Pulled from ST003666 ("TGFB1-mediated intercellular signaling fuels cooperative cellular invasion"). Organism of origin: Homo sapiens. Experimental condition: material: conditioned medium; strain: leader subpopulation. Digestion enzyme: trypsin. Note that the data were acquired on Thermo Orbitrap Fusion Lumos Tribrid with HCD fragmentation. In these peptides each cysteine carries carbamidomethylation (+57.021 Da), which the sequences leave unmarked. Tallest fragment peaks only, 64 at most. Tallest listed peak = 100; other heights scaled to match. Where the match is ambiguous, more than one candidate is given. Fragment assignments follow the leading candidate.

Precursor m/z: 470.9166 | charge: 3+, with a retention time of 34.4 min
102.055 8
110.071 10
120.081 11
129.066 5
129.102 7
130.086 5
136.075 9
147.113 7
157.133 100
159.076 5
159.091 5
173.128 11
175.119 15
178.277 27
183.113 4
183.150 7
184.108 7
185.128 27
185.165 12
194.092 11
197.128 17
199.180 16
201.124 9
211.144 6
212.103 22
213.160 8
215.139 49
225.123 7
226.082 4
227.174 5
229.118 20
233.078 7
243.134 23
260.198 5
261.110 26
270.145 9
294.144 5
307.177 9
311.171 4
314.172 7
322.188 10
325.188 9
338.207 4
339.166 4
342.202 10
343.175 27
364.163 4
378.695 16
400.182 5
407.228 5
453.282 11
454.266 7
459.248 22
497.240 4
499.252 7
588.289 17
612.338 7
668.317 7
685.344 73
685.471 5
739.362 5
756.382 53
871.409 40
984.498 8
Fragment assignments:
y1 175.119
y2 322.188
y3 459.248
y4 588.289
y5 685.344
y5^2+ 343.175
y6 756.382
y6^2+ 378.695
y7 871.409
y8 984.498
b2 185.128
b3 314.172
y5-NH3 668.317
a2 157.133
internal LL-CO 199.180
internal LD-CO 201.124
internal LE-CO 215.139
internal LE-H2O 225.123
internal LL 227.174
internal LD 229.118
internal LE 243.134
internal LLD 342.202
internal PEH 364.163
E immonium 102.055
H immonium 110.071
F immonium 120.081
Hits:
1) ALELLDAPEHFR - 0.99
Error: -1.7 ppm
Intensity explained: 65%
Bonds covered: 10 of 11
Protein: Transmembrane protein 132A (TMEM132A, Q24JP5)
Organism: Homo sapiens
Neutral mass: 1409.728 Da